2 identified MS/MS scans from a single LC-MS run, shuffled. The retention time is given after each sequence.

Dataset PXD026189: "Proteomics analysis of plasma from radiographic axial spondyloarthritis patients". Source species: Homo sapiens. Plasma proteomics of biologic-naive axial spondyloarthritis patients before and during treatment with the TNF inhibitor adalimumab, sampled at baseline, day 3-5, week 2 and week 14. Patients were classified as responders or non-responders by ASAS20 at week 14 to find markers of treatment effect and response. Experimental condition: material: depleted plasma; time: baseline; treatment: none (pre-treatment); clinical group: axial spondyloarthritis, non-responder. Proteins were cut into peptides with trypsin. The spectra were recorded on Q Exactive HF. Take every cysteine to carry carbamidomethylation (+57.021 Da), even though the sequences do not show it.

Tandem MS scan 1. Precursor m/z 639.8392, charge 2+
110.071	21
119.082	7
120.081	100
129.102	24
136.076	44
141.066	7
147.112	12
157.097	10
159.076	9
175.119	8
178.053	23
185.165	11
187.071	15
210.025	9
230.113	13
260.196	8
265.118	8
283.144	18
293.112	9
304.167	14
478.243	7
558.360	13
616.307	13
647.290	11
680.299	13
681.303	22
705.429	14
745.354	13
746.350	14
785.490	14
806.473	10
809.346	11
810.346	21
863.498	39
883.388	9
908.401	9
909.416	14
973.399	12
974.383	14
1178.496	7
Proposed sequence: GETQGTFGAGLLK, probability 0.99
Fragment matches:
120.081,immonium F
129.102,y1-H2O
147.112,y1
159.076,a2
187.071,b2
260.196,y2
558.360,y6
705.429,y7
806.473,y8
863.498,y9
RT (min): 53.5

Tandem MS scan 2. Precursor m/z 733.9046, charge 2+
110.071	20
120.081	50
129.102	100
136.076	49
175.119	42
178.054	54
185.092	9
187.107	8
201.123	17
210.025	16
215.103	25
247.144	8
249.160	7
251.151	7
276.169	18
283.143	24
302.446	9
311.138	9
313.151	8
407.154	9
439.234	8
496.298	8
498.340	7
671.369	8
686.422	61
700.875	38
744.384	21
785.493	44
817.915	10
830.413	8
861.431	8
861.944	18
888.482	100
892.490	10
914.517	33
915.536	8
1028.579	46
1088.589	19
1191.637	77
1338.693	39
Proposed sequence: KFYNQ[Deamidated]VSTPLLR, probability 0.95
Fragment matches:
120.081,immonium F
136.076,immonium Y
175.119,y1
187.107,internal VS
276.169,b2
283.143,internal FY-CO
311.138,internal FY
407.154,internal YNQ[Deamidated]
439.234,b3
498.340,y4
686.422,y6
785.493,y7
914.517,y8
1028.579,y9
1191.637,y10
1338.693,y11
RT (min): 49.7